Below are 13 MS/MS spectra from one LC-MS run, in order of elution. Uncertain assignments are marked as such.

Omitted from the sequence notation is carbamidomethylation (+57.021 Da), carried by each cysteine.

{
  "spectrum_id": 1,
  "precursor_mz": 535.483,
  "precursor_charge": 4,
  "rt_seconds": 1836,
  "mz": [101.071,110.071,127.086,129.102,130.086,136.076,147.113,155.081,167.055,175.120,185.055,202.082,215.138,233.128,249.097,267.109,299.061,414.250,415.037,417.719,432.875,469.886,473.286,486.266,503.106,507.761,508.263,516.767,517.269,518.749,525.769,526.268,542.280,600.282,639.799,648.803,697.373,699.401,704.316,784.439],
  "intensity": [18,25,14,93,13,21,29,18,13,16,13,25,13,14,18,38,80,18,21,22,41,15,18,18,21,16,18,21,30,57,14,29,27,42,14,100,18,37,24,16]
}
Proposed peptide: SNGPEN[+0.9840]DQPYSDHSHGIQR - tentative, 50%; SNGPENDQ[+0.9840]PYSDHSHGIQR - doubtful, 15%; SN[+0.9840]GPENDQPYSDHSHGIQR - doubtful, 15%; something else - doubtful, 20%
Localization is not certain.
Protein match: K Homology domain-containing protein (Mp_3g07780, A0AAF6AYH1) | Residues: 97-115
Assigned peaks (first sequence): y_11(2+) 648.803 | y_9(2+) 518.749 | y_10(2+) 600.282 | y_11(3+) 432.875 | b_2 202.082 | imm H 110.071 | y_12-NH3(2+) 704.316 | y_7(2+) 417.719 | imm Y 136.076 | imm Q 101.071 | y_6 697.373 | y_4 473.286 | GP internal 155.081 | y_1 175.120 | y_6(3+) 233.128 | GP-CO internal 127.086 | y_11-H2O(2+) 639.799 | b_2-NH3 185.055

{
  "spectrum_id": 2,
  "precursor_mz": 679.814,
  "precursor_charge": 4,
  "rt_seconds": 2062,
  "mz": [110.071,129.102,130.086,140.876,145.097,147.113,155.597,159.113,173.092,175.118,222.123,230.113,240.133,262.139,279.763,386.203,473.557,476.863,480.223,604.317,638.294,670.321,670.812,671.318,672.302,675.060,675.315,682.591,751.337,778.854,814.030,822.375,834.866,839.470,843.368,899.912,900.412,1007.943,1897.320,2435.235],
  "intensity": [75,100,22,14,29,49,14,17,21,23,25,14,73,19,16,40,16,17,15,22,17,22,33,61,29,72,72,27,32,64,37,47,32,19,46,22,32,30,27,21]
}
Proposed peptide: EKQESVSEIESGHSSAAHASTSDVDK via the M+1 peak - fairly confident, 90%
Formula: C109H175N33O48 | Protein match: NAC domain-containing protein (AXG93_1962s1350, A0A176WDG2) | Residues: 580-605 | Order taken from the database: E1-Q3, E4-V6, S7-E8, I9-E10, S11-H13, S14-A17, S20-V24
Assigned peaks: y_1-H2O 129.102 | imm H 110.071 | b_2-H2O 240.133 | prec-H2O(4+) 675.060 | prec-NH3(4+) 675.315 | y_16(2+) 778.854 | y_1 147.113 | y_8 822.375 | b_3 386.203 | y_7 751.337 | y_18(2+) M+1 900.412 | b_16-NH3(2+) 834.866 | y_20(2+) 1007.943 | y_20(3+) 672.302 | y_1-NH3 130.086 | y_18(2+) 899.912 | y_2 262.139 | y_13(2+) 638.294 | y_9(2+) 480.223 | SAA internal 230.113

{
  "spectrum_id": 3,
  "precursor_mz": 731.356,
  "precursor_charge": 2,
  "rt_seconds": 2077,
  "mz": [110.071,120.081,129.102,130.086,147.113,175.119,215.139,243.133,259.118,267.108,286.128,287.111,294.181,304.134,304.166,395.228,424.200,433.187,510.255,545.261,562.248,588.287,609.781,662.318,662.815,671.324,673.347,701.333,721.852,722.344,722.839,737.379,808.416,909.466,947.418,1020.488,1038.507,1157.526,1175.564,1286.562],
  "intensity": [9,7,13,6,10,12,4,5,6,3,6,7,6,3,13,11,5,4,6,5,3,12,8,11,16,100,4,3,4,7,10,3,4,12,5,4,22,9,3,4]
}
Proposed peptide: LEELEREEEER via the M+1 peak - fairly confident, 90%
Formula: C59H97N17O26 | Order taken from the database: L1-E2, L4-E5, R6-E7
Assigned peaks: y_2 304.166 | y_1 175.119 | b_9 1157.526 | y_9(2+) 609.781 | prec-NH3(2+) 722.344 | y_8(2+) 545.261 | y_6(2+) 424.200 | b_2 243.133 | a_2 215.139 | b_10 1286.562 | prec-H2O(2+) 721.852 | y_4 562.248

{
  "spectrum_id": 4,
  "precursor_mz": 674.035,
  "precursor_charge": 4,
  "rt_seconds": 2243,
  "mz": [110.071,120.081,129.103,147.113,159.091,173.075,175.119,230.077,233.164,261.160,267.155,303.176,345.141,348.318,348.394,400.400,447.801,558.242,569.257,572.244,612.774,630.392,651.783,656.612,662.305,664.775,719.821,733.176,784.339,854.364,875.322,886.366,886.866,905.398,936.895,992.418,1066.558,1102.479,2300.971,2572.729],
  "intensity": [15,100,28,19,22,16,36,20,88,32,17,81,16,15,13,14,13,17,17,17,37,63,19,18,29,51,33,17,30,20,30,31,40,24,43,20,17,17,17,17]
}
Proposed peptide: IFNDSDQTGM[+15.9949]EDVSHQTTHDDQR via the M+1 peak - fairly confident, 95%
Formula: C107H162N34O46S | Order taken from the database: I1-F2, N3-Q7, H15-D21
Assigned peaks: imm F 120.081 | a_2 233.164 | y_2 303.176 | y_16(2+) 936.895 | y_15(2+) M+1 886.866 | y_10(2+) 612.774 | y_1 175.119 | y_12(2+) 719.821 | b_2 261.160 | y_15(2+) 886.366 | y_13(2+) 784.339 | y_11(2+) 662.305 | y_17-NH3(2+) 992.418 | ND internal 230.077 | y_7-H2O 854.364 | y_9(2+) 569.257 | y_14(3+) 572.244 | DQT internal 345.141 | imm H 110.071

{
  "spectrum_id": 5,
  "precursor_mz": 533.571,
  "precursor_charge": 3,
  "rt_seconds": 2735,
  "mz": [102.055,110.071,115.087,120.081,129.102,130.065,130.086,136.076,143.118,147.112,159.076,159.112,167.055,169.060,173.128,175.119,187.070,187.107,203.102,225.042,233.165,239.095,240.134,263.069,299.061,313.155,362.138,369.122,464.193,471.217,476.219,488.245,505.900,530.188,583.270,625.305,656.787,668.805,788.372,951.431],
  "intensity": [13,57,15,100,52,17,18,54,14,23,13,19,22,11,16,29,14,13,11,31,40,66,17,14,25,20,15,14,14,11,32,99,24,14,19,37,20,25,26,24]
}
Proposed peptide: EGVM[+15.9949]DVYYHPSER via the M+1 peak - confident, 99%
Formula: C69H100N18O24S | Order taken from the database: E1-G2, D5-V6, P10-E12
Assigned peaks: y_4 488.245 | imm H 110.071 | imm Y 136.076 | y_5 625.305 | y_7(2+) 476.219 | y_1 175.119 | y_6 788.372 | y_7 951.431 | y_10(2+) 656.787 | y_5(2+) 313.155 | y_9(2+) 583.270 | VM[+15.9949]D internal 362.138 | YYH internal 464.193 | b_2 187.070 | b_5-H2O 530.188 | M[+15.9949]D internal 263.069 | a_1 102.055 | a_2 159.076 | y_4-NH3 471.217 | b_2-H2O 169.060

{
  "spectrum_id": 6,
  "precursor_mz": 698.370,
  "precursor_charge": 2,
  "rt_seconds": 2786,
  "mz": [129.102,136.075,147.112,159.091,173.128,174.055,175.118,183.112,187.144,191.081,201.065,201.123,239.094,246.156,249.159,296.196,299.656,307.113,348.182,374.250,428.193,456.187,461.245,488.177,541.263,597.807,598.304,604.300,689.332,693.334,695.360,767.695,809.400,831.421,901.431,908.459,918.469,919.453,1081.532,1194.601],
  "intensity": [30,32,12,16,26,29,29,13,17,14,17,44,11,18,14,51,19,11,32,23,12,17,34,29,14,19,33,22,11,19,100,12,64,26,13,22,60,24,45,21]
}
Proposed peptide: VTLYSNIDDARK via the M+1 peak - confident, 99%
Formula: C60H99N17O21 | Protein match: peptidylprolyl isomerase (AXG93_2960s1260, A0A176W7B4) | Residues: 86-97 | Order taken from the database: V1-T2, N6-I7, A10-R11
Assigned peaks: y_8 918.469 | b_3-H2O 296.196 | y_9 1081.532 | b_2 201.123 | y_10(2+) M+1 598.304 | imm Y 136.075 | y_1-H2O 129.102 | a_2 173.128 | y_7 831.421 | y_3 374.250 | y_5 604.300 | y_10 1194.601 | y_10(2+) 597.807 | y_9(2+) 541.263 | b_2-H2O 183.112 | y_8-NH3 901.431 | y_1 147.112

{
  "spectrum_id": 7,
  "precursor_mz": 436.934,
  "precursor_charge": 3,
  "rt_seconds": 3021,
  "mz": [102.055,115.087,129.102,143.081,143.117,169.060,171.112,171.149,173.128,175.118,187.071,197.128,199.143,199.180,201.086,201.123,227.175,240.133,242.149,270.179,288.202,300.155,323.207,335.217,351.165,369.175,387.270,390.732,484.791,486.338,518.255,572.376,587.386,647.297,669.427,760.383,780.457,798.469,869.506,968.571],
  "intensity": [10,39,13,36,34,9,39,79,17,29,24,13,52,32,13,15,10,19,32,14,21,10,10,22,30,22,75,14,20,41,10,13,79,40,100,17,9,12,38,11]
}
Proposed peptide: AAVVVAEPPKLSK - confident, 99%
Formula: C60H105N15O17 | Protein match: Flavodoxin-like domain-containing protein (AXG93_4461s1430, A0A176WRJ6) | Residues: 79-91 | Order taken from the database: P9-K13
Assigned peaks: y_6 669.427 | a_2 115.087 | y_8 869.506 | b_2 143.081 | b_3 242.149 | y_6(2+) 335.217 | y_9(2+) 484.791 | AVV internal 270.179 | y_7-H2O(2+) 390.732 | y_5 572.376 | y_1-H2O 129.102 | y_7 798.469 | y_9 968.571 | imm E 102.055 | b_4-H2O 323.207 | VAE internal 300.155 | y_7-H2O 780.457

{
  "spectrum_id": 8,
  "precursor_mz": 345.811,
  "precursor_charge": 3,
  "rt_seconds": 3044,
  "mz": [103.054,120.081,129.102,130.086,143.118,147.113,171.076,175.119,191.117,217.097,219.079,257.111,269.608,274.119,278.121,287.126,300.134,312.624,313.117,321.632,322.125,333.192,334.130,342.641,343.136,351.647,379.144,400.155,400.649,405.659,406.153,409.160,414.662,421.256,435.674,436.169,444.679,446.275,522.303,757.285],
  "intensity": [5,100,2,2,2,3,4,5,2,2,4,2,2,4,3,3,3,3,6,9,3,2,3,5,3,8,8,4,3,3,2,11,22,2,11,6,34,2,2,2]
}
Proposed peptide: FADENFVR plus a calcium ion in place of two protons (+37.947 Da), site not determined - fairly confident, 90%
Protein match: Peptidyl-prolyl cis-trans isomerase (AXG93_3932s1030, A0A176VHH1) | Residues: 93-100
Assigned peaks: imm F 120.081 | y_7(2+) 444.679 | y_6(2+) 409.160 | y_7-H2O(2+) 435.674 | y_5(2+) 351.647 | y_7-NH3(2+) 436.169 | y_1 175.119 | y_5-H2O(2+) 342.641 | y_6-H2O(2+) 400.155 | y_5-NH3(2+) 343.136 | y_6-NH3(2+) 400.649 | a_2 191.117 | y_3 421.256

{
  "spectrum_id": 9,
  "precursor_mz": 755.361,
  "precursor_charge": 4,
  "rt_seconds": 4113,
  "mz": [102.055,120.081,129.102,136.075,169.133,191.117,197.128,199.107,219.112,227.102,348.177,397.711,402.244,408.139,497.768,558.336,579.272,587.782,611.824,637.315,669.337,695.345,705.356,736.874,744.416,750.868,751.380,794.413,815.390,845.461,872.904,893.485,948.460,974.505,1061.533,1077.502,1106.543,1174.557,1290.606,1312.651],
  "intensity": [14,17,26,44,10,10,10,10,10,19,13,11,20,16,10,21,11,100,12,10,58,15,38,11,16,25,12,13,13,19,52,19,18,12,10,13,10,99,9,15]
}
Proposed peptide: DKLNSHVVTIDDYEDVPENSEDDLKK via the M+1 peak - fairly confident, 90%
Formula: C128H201N33O51 | Protein match: Granulins domain-containing protein (AXG93_1409s1010, A0A176WIZ1) | Residues: 230-255 | Order taken from the database: D1-H6, I10-D11, N19-K26
Assigned peaks: y_10(2+) 587.782 | y_10 1174.557 | b_12(2+) 669.337 | b_15(2+) 872.904 | imm Y 136.075 | y_1-H2O 129.102 | b_13(2+) 750.868 | b_8 893.485 | b_2-NH3 227.102 | y_8 948.460 | DYE internal 408.139 | b_6 695.345 | imm E 102.055 | b_6(2+) 348.177 | b_7 794.413 | y_9 1077.502 | b_14(2+) 815.390 | b_11(2+) 611.824 | y_10-NH3(2+) 579.272 | b_7(2+) 397.711 | y_11(2+) 637.315 | b_9(2+) 497.768 | VP-CO internal 169.133 | VP internal 197.128

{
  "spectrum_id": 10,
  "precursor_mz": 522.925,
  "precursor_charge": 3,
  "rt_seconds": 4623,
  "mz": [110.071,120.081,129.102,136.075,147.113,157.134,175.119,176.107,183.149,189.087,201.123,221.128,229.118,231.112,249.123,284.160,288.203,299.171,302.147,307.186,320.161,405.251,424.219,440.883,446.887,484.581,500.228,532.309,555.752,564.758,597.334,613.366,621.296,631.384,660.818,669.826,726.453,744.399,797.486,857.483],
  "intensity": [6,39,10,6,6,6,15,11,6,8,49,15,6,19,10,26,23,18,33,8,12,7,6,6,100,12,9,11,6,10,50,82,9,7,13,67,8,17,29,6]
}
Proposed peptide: DLPIEHIPGPEGVR with a calcium ion in place of two protons (+37.947 Da); the site is not settled - tentative, 40%; something else - tentative, 60%
Assigned peaks: y_12(3+) 446.887 | y_12(2+) 669.826 | a_2 201.123 | y_1 175.119 | y_12-H2O(2+) 660.818 | y_13(3+) 484.581 | y_10(2+) 564.758 | y_11(2+) 621.296 | imm H 110.071 | b_2 229.118 | y_10-H2O(2+) 555.752

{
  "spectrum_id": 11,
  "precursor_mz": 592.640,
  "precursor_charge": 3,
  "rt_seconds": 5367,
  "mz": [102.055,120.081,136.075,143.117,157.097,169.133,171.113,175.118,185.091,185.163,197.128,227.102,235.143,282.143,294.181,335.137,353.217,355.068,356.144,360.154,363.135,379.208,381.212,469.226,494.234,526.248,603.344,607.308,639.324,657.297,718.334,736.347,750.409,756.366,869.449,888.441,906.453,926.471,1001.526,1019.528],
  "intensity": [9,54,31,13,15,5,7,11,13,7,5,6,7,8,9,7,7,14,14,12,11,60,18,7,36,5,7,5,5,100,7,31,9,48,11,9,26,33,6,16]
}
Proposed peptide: SPPVPEEIGLVYDFGR via the M+1 peak - confident, 99%
Formula: C82H123N19O25 | Order taken from the database: S1-P2, P5-E6, F14-G15
Assigned peaks: y_5 657.297 | y_3 379.208 | imm F 120.081 | y_6 756.366 | y_4 494.234 | y_8 926.471 | imm Y 136.075 | b_7 736.347 | b_9 906.453 | b_4 381.212 | b_10 1019.528 | a_2 157.097 | PEE internal 356.144 | IG-CO internal 143.117 | b_2 185.091 | y_1 175.118 | y_7 869.449 | PPV internal 294.181 | imm E 102.055 | b_9-H2O 888.441 | b_3 282.143 | IG internal 171.113 | a_4 353.217 | PEEI internal 469.226 | b_7-H2O 718.334 | PE internal 227.102 | b_10-H2O 1001.526 | b_6 607.308 | PV internal 197.128 | PEEIG internal 526.248 | PV-CO internal 169.133

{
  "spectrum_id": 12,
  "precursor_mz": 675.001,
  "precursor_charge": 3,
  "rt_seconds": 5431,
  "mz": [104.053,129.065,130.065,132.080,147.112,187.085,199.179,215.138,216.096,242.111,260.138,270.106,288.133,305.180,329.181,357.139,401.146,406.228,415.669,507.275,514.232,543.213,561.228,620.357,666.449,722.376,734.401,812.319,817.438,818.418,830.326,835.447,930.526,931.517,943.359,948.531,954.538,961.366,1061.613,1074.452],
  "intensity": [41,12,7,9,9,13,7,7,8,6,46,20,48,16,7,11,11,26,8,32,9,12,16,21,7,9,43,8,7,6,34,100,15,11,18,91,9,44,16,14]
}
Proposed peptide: TWADSPGDMILTNLTTGTK via the M+1 peak - confident, 99%
Formula: C87H140N22O31S | Order taken from the database: T1-W2, A3-S5, P6-D8, G17-T18
Assigned peaks: y_8 835.447 | y_9 948.531 | b_2 288.133 | a_2 260.138 | b_9 961.366 | y_7 734.401 | imm M 104.053 | b_8 830.326 | y_5 507.275 | y_4 406.228 | y_6 620.357 | PGD internal 270.106 | b_9-H2O 943.359 | b_5 561.228 | y_3 305.180 | y_10 1061.613 | y_9-H2O 930.526 | b_10 1074.452 | b_5-H2O 543.213 | PGDM internal 401.146 | DSPG internal 357.139 | y_14-H2O(2+) 722.376 | y_1 147.112 | PGDMI internal 514.232 | b_8-H2O 812.319 | TN internal 216.096 | LTN internal 329.181 | y_8-H2O 817.438 | LT internal 215.138 | y_8-NH3 818.418 | SPG internal 242.111

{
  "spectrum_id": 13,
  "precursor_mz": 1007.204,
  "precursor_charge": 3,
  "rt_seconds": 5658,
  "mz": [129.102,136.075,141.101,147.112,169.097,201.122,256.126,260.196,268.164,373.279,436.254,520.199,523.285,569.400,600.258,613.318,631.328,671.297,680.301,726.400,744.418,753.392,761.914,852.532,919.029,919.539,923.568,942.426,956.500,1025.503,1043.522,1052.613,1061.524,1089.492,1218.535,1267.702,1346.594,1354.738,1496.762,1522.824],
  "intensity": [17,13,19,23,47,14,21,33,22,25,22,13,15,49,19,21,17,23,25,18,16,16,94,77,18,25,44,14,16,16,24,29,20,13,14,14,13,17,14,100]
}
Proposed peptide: SLTSLELTESPAPAVPASSQEAPWPVILK via the M+1 peak - confident, 99%
Formula: C137H220N32O44 | Order taken from the database: S1-L2, T3-E6, T8-S10, P11-V15, P16-A17, S19-Q20, P23-W24, P25-V26
Assigned peaks: y_14 1522.824 | y_14(2+) 761.914 | y_7 852.532 | y_5 569.400 | PA internal 169.097 | y_8 923.568 | y_2 260.196 | y_9 1052.613 | y_3 373.279 | b_10-H2O 1043.522 | y_1 147.112 | PAV internal 268.164 | PAPAV internal 436.254 | b_6-H2O 613.318 | SPA internal 256.126 | b_10 1061.524 | PASSQE internal 600.258 | PA-CO internal 141.101 | b_7-H2O 726.400 | b_6 631.328 | y_12 1354.738 | y_1-H2O 129.102 | b_9-H2O 956.500 | b_7 744.418 | PAVPAS internal 523.285 | y_11 1267.702 | b_2 201.122

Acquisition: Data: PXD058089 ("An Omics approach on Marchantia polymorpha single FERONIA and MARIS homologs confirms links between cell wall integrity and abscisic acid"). Species: Marchantia polymorpha. Sample details: run type: fraction series; material: thallus with rhizoids; pooled conditions: Tak-1, Tak-2, Mpfer-1, Mpmri-1; extract: strong cation exchange fractionation; fraction: SCX fraction 7. Enzymatic digestion was performed using trypsin. Instrument and fragmentation method: Q Exactive Plus, HCD.